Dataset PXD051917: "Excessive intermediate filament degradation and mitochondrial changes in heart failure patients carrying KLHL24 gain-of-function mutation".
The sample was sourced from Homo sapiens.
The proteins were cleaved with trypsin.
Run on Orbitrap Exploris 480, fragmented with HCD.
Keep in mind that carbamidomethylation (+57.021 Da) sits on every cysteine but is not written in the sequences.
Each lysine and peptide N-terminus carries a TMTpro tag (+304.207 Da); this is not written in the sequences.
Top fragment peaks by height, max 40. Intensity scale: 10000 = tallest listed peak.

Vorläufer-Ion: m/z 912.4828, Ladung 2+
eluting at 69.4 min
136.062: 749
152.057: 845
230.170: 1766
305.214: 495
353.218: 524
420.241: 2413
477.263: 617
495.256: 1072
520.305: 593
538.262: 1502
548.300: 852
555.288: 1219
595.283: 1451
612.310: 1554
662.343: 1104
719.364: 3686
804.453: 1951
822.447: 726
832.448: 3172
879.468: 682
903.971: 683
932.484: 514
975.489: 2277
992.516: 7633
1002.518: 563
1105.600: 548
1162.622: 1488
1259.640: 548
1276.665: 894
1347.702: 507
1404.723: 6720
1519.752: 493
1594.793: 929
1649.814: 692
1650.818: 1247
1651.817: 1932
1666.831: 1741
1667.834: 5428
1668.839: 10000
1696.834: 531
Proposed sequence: DGANGIP(+15.99)GPIGPP(+15.99)GP(+15.99)R 0.35; or DGANGIP(+15.99)GPIGP(+15.99)P(+15.99)GPR 0.35
Assigned peaks (top candidate): 992.516 -> y10; 1404.723 -> y15; 719.364 -> b5; 832.448 -> b6; 420.241 -> b1; 975.489 -> y10-NH3; 804.453 -> a6; 612.310 -> y6; 538.262 -> y5-NH3; 1162.622 -> y12; 595.283 -> y6-NH3; 555.288 -> y5; 662.343 -> b4; 1276.665 -> y13; 548.300 -> b3; 822.447 -> y8; 903.971 -> prec-NH3++; 879.468 -> y9; 477.263 -> b2; 520.305 -> a3; 1002.518 -> b8; 1105.600 -> y11; 1259.640 -> y13-NH3; 1347.702 -> y14; 305.214 -> cleaved tag